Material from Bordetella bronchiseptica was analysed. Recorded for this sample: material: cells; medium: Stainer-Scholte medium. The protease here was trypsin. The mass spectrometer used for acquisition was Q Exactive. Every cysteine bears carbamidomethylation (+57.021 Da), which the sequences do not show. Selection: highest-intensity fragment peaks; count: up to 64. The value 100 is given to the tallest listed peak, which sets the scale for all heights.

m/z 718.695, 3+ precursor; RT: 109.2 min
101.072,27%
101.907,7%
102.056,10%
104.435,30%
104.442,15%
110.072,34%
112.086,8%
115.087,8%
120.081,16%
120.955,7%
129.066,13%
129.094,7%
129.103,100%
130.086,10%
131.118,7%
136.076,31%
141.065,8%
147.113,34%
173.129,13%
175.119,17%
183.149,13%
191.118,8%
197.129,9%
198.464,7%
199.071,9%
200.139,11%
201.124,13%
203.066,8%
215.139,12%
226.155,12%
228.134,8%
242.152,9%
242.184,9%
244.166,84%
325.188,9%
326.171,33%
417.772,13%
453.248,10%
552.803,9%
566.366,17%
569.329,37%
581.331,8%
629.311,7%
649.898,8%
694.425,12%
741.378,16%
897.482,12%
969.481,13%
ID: GAIKPVQQM[+15.9949]SEEVGDPIDPK, probable
Modifications: oxidation on M9; Monoisotopic mass: 2153.0674 Da; Backbone bonds with an ion: 9 of 19; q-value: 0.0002; Protein's organism: Bordetella bronchiseptica; Stretches of unproven order: G1-A2, K4-V6, Q8-E11, E12-V13, G14-D15, P16-D18
Peak identities: y1 +K at 147.113, y2 +P at 244.166, y5 +PID at 569.329, y7 +GD at 741.378, y9 +EV at 969.481, b2 +GA at 129.066, b3 +I at 242.152, b6 +KPV at 566.366, b7 +Q at 694.425, y1-H2O at 129.103, y1-NH3 at 130.086, y2-H2O at 226.155, a2 at 101.072, internal PVQ at 325.188, internal DPI at 326.171, internal PVQQ at 453.248, immonium E at 102.056